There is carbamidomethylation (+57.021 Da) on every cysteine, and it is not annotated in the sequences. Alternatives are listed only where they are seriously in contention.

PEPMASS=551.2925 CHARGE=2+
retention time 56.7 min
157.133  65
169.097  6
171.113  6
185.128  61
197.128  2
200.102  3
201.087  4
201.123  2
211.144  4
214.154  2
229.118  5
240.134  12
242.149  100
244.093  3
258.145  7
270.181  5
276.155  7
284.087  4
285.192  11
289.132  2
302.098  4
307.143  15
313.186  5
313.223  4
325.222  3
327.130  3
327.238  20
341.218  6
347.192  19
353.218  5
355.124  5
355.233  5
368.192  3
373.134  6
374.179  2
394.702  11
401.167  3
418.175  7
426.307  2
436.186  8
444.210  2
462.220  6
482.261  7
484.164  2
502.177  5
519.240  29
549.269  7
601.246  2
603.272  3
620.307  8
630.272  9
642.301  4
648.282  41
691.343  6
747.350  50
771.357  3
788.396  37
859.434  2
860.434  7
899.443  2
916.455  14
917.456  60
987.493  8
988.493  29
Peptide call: LAGLVEGDAEK
Confidence: 99%
Molecular formula: C47H80N12O18 | Theoretical neutral mass: 1100.5714 Da | Precursor mass error: -0.8 ppm | Explained intensity: 72% | Bond coverage: 9 of 10 | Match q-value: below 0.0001
Peak assignments:
276.16	y2
347.19	y3
462.22	y4
519.24	y5
648.28	y6
747.35	y7
374.18	y7++
860.43	y8
917.46	y9
988.49	y10
185.13	b2
242.15	b3
355.23	b4
258.15	y2-H2O
444.21	y4-H2O
630.27	y6-H2O
899.44	y9-H2O
157.13	a2
214.15	a3
327.24	a4
171.11	int GL
201.09	int AE
201.12	int VE-CO
229.12	int VE
244.09	int GDA
270.18	int GLV
284.09	int EGD-H2O
302.10	int EGD
341.22	int AGLV
373.13	int EGDA
401.17	int VEGD

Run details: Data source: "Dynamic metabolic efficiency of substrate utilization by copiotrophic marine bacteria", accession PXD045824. Organisms in this study: Alteromonas macleodii and Ruegeria pomeroyi DSS-3. Conditions of this sample: strain: DSS-3; material: cells; medium: acetate. Protease: trypsin. These spectra were measured on Orbitrap Fusion.